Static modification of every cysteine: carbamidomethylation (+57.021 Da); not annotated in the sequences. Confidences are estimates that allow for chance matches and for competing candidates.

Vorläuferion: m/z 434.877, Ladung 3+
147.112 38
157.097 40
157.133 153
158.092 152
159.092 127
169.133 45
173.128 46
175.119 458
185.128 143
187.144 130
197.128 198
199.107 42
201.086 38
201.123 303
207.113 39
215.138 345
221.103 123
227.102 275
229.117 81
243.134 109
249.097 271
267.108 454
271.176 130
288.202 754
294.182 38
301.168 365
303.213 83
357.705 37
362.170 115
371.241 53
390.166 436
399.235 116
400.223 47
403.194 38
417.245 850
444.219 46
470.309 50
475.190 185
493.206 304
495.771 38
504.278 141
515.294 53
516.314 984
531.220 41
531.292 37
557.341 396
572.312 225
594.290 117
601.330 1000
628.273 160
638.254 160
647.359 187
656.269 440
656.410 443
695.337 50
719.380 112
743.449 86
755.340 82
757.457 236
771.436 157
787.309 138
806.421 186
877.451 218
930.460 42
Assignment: EHPEYMVELR (99%)
Elemental formula: C57H87N15O18S
Intensity explained: 57%
Cleavages seen: 7 of 9
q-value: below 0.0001
Source protein: Protein RecA (recA, P62212)
Species: Bdellovibrio bacteriovorus
Precursor neutral mass: 1301.609 Da
Order not shown by the fragments: E1-H2, P3-E4
Labelled peaks: 158.092 [y(1)-NH3], 175.119 [y(1)], 199.107 [internal PE-CO], 201.123 [internal VE-CO], 215.138 [internal EL-CO], 227.102 [internal PE], 229.117 [internal VE], 243.134 [internal EL], 249.097 [b(2)-H2O], 267.108 [b(2)], 271.176 [y(2)-NH3], 288.202 [y(2)], 390.166 [internal PEY], 399.235 [y(3)-H2O], 400.223 [y(3)-NH3], 417.245 [y(3)], 475.190 [b(4)-H2O], 493.206 [b(4)], 516.314 [y(4)], 628.273 [a(5)], 638.254 [b(5)-H2O], 647.359 [y(5)], 656.269 [b(5)], 787.309 [b(6)]

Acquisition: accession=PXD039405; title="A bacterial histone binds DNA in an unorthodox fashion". Sample details: organism: Bdellovibrio bacteriovorus; material: cells; extract: whole cell extract; method: Q Exactive, HCD, 120 min gradient. Enzyme used for proteolysis: trypsin. Ions fragmented via HCD.